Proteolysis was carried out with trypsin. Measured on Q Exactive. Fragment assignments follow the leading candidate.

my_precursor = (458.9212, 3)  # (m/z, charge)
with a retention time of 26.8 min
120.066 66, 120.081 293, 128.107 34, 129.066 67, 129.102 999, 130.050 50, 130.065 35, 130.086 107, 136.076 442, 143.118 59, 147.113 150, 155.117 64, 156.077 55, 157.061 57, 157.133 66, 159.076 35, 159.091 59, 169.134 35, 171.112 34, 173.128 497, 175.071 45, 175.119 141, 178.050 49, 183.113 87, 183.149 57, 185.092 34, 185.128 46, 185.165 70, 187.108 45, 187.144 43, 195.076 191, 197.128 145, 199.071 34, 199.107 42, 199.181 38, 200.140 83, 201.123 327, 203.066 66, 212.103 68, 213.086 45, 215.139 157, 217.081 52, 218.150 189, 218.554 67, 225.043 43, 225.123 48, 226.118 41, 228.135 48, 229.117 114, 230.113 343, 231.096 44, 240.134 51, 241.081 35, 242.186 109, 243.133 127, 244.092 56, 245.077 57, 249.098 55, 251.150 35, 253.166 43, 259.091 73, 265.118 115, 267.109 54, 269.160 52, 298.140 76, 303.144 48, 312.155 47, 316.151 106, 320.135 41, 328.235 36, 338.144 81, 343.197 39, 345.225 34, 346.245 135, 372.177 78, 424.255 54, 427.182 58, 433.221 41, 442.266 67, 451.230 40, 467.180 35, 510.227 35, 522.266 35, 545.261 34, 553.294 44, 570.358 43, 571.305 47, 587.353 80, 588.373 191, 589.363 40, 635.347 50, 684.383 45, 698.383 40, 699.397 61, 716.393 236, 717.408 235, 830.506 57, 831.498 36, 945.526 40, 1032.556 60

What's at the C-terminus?
K = lysine.

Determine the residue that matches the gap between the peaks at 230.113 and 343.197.
Peak-to-peak difference 113.084; matches leucine or isoleucine (L/I), residue mass 113.084.

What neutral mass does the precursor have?
By the relation M = (m/z − 1.00728) × 3, M is 1373.742 Da.

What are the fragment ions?
- 129.102: y1-H2O
- 230.113: b2
- 201.123: y2-NH3
- 717.408: y6
- 588.373: y5
- 218.150: y2
- 147.113: y1
- 346.245: y3
- 130.086: y1-NH3
- 316.151: internal LSD
- 200.140: y2-H2O
- 372.177: internal LEE
- 298.140: internal LSD-H2O
- 212.103: b2-H2O
- 442.266: internal ELKA
- 699.397: y6-H2O
- 1032.556: y9
- 830.506: y7
- 213.086: b2-NH3
- 570.358: y5-H2O
- 945.526: y8
- 343.197: b3
- 328.235: y3-H2O
- 545.261: b5

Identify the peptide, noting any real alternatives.
1. TQLSDLEELKAK: 0.99